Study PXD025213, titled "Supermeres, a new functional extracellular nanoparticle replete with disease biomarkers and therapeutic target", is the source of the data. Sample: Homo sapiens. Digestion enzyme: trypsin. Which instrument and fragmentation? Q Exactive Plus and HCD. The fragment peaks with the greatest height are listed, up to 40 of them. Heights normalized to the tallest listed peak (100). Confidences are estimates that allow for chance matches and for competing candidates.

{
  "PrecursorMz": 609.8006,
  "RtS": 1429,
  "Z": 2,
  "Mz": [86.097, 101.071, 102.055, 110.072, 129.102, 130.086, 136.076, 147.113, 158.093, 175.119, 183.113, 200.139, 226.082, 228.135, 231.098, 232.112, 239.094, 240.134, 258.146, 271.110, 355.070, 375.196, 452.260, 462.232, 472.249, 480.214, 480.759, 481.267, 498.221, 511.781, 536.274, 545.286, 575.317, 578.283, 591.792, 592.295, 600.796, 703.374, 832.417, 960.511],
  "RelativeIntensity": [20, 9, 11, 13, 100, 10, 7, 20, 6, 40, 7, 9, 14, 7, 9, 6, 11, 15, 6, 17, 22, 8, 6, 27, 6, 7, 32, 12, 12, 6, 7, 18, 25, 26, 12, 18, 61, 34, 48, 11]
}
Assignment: EEKEQLSAER
Reliability: very high, 99%
Modifications: none; Molecular formula: C49H83N15O21; Calculated monoisotopic mass: 1217.5888 Da; Precursor error: -1.8 ppm; Intensity explained: 55%; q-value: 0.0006; Precursor neutral mass: 1217.587 Da; Stretches of unproven order: A8-E9
Fragment ions: 86.097: Imm-L/I, 101.071: Imm-Q, 102.055: a1, 158.093: y1-NH3, 175.119: y1, 231.098: a2, 240.134: internal EK-H2O, 258.146: internal EK, 375.196: y3, 462.232: y4, 472.249: y8-NH3²⁺, 480.759: y8²⁺, 498.221: b4-H2O, 536.274: y9-H2O²⁺, 545.286: y9²⁺, 575.317: y5, 600.796: p-H2O²⁺, 703.374: y6, 832.417: y7, 960.511: y8